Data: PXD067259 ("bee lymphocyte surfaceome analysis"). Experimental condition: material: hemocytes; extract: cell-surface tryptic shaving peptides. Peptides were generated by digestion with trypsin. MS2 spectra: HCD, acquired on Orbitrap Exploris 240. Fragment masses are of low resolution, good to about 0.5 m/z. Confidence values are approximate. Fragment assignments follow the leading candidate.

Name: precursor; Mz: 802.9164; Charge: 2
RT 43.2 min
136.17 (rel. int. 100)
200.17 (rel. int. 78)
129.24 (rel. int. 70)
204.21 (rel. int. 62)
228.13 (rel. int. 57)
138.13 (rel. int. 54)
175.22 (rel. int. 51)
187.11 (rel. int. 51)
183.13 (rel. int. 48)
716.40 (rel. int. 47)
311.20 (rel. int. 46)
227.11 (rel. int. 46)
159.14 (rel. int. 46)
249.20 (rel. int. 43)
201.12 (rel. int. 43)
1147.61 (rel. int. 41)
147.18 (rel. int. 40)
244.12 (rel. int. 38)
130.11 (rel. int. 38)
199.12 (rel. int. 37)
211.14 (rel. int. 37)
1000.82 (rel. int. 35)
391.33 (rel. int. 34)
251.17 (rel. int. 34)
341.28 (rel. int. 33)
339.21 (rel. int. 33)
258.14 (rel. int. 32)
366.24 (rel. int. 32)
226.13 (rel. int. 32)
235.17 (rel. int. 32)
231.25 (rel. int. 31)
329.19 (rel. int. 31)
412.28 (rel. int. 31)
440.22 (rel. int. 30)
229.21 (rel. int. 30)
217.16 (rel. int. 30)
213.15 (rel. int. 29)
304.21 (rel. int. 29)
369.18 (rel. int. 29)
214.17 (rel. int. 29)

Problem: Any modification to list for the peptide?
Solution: Modifications to report: none.

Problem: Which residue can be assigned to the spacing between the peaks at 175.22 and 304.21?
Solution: Gap: 128.99 | Match: glutamate (E) | Residue mass: 129.04

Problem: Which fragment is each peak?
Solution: y1 (175.22); a2 (200.17); b2-NH3 (211.14); b2 (228.13); y2 (304.21); b3-H2O (311.20); b3 (329.19); b4-H2O (440.22); y6 (716.40); y10 (1147.61)

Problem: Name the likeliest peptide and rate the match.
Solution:
1) NLTEFGNLALVEER (prob. 0.99)

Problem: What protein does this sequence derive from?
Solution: Periodic tryptophan protein 2 homolog (LOC551087, A0A7M7RA02), residues 687 to 700.